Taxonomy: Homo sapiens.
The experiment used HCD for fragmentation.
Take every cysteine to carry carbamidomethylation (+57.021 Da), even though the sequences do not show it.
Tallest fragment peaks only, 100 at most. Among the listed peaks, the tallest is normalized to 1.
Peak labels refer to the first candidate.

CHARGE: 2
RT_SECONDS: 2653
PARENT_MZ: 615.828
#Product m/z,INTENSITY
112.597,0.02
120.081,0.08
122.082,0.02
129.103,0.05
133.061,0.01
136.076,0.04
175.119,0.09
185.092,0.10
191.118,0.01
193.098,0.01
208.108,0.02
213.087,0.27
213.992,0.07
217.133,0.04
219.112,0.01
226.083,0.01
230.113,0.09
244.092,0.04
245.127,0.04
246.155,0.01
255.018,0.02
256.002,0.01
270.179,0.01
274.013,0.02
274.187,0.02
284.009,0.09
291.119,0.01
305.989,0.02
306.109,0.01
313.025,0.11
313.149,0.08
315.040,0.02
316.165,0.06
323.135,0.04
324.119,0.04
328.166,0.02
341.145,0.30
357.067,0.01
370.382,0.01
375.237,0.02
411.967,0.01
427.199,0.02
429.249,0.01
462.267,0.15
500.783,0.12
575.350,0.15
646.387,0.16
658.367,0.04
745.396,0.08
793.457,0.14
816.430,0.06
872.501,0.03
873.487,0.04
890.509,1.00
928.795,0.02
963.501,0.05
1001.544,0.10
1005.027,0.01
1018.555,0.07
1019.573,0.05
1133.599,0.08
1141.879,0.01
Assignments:
890.51 → y8
341.15 → b3
213.09 → b2
646.39 → y6
462.27 → y4
575.35 → y5
793.46 → y7
500.78 → y9-18^2
1001.54 → y9-17
185.09 → a2
175.12 → y1
120.08 → immonium F
1133.60 → y10
313.15 → a3
316.17 → int PFA
245.13 → int PF
873.49 → y8-17
324.12 → b3-17
217.13 → int PF-28
323.14 → b3-18
244.09 → int DQ
872.50 → y8-18
375.24 → y3
274.19 → y2
429.25 → int PFAL
191.12 → int FA-28
219.11 → int FA
What it could be: {"PDQPFALSTVR": "very high"}
PTMs: none
Formula: C55H87N15O17
Theoretical neutral mass: 1229.6404 Da
Cleavages seen: 10 of 10
Precursor neutral mass: 1229.641 Da